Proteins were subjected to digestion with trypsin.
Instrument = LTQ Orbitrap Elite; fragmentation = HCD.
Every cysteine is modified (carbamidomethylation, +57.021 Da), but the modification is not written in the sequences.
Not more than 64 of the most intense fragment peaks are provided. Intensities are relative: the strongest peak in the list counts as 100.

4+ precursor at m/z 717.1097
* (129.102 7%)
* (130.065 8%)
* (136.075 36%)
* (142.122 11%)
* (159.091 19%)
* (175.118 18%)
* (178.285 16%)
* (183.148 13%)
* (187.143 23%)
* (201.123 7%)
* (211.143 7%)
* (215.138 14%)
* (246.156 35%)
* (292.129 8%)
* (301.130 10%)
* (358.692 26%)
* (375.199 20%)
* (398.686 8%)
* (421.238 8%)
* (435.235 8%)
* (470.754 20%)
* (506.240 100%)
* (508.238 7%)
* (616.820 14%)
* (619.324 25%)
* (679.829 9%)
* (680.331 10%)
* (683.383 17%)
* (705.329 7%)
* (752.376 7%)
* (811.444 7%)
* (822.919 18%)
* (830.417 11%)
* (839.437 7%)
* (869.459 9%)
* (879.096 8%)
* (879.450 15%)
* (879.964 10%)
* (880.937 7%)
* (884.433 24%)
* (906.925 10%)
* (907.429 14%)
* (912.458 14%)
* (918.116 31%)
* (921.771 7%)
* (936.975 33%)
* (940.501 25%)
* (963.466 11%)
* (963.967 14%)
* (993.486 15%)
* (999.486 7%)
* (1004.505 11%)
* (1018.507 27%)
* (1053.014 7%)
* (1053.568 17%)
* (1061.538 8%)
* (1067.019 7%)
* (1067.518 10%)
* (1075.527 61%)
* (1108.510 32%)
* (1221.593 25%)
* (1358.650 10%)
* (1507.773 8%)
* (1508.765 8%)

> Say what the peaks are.
175.12 [y1 +R], 246.16 [y2 +A], 375.20 [y3 +E], 506.24 [y4 +M], 619.32 [y5 +L], 358.69 [y6^2 +P], 830.42 [y7 +N], 993.49 [y8 +Y], 1108.51 [y9 +D], 1221.59 [y10 +I], 1358.65 [y11 +H], 679.83 [y11^2], 906.93 [y14^2 +YQY], 963.47 [y15^2 +L], 884.43 [y21^3], 918.12 [y22^3 +T], 215.14 [b2 +LT], 683.38 [b6], 869.46 [b7 +W], 435.24 [b7^2], 940.50 [b8 +A], 470.75 [b8^2], 1507.77 [b12], 822.92 [b13^2 +H], 936.98 [b15^2 +ID], 1018.51 [b16^2 +Y], 1075.53 [b17^2 +N], 1067.02 [b17-17^2], 187.14 [a2], 183.15 [PL-28 internal], 211.14 [PL internal], 292.13 [YQ internal], 301.13 [YH internal], 136.08 [imm(Y)], 159.09 [imm(W)], 680.33 [y11^2 isotope], 907.43 [y14^2 isotope], 963.97 [y15^2 isotope], 1067.52 [b17-17^2 isotope], 1508.77 [b12 isotope]

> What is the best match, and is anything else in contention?
LTSRPQWALYQYHIDYNPLMEAR
P(correct): 0.99
Other candidates: none found